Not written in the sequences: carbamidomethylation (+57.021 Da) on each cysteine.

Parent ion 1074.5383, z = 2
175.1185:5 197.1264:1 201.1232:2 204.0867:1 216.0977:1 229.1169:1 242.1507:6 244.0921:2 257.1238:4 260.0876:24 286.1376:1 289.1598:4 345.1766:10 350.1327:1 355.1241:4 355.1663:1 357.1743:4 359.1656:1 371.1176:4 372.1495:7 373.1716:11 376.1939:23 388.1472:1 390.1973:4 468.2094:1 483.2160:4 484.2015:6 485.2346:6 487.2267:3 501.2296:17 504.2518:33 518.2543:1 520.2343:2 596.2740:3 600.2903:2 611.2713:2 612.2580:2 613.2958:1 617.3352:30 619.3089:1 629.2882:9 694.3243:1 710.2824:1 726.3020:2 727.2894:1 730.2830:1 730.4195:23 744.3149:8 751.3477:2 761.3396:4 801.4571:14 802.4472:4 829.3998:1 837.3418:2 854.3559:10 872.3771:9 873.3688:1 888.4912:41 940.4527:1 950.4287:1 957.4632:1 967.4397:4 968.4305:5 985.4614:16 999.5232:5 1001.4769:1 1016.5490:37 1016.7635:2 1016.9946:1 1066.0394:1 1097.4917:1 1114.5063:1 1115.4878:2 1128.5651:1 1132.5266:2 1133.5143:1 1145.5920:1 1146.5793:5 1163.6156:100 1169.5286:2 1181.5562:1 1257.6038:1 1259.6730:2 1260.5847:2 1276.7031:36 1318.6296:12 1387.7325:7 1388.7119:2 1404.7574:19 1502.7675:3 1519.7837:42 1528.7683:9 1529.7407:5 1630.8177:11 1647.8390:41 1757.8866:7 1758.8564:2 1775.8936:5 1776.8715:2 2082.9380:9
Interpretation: SGDLQQDQIFQSALLQSNR (near certain, 99%)
Calculated mass: 2147.0607 Da | Error: +0.6 ppm | Intensity explained: 86% | Bond coverage: 16 of 18 | Source protein: t-SNARE coiled-coil homology domain-containing protein (SMACR_07823, A0A8S8ZLB6) | Protein's organism: Sordaria macrospora | Precursor neutral mass: 2147.062 Da
Annotation:
175.1185 → y1
289.1598 → y2
376.1939 → y3
504.2518 → y4
617.3352 → y5
730.4195 → y6
801.4571 → y7
888.4912 → y8
1016.5490 → y9
1163.6156 → y10
1276.7031 → y11
1404.7574 → y12
1519.7837 → y13
1647.8390 → y14
1775.8936 → y15
260.0876 → b3
373.1716 → b4
501.2296 → b5
629.2882 → b6
744.3149 → b7
872.3771 → b8
985.4614 → b9
1132.5266 → b10
1260.5847 → b11
359.1656 → y3-NH3
487.2267 → y4-NH3
999.5232 → y9-NH3
1146.5793 → y10-NH3
1259.6730 → y11-NH3
1387.7325 → y12-NH3
1502.7675 → y13-NH3
1630.8177 → y14-NH3
1757.8866 → y15-H2O
483.2160 → b5-H2O
484.2015 → b5-NH3
612.2580 → b6-NH3
726.3020 → b7-H2O
727.2894 → b7-NH3
854.3559 → b8-H2O
967.4397 → b9-H2O
968.4305 → b9-NH3
1114.5063 → b10-H2O
345.1766 → a4
957.4632 → a9
201.1232 → internal DL-CO
216.0977 → internal QS
229.1169 → internal DL
242.1507 → internal LQ
244.0921 → internal QD
257.1238 → internal QQ
286.1376 → internal GDL
357.1743 → internal DLQ
372.1495 → internal QQD
485.2346 → internal DLQQ

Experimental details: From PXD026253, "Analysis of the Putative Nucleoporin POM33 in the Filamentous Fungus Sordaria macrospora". The sample under study is from Sordaria macrospora. Recorded for this sample: material: mycelium; medium: biomalt maize medium (BMM), liquid; time: 3 days growth; extract: anti-TagRFP-T pulldown, in-gel tryptic digest. Enzyme: trypsin. Acquisition was done on Q Exactive HF. Charge deconvolution was applied to those fragments whose charge was readable.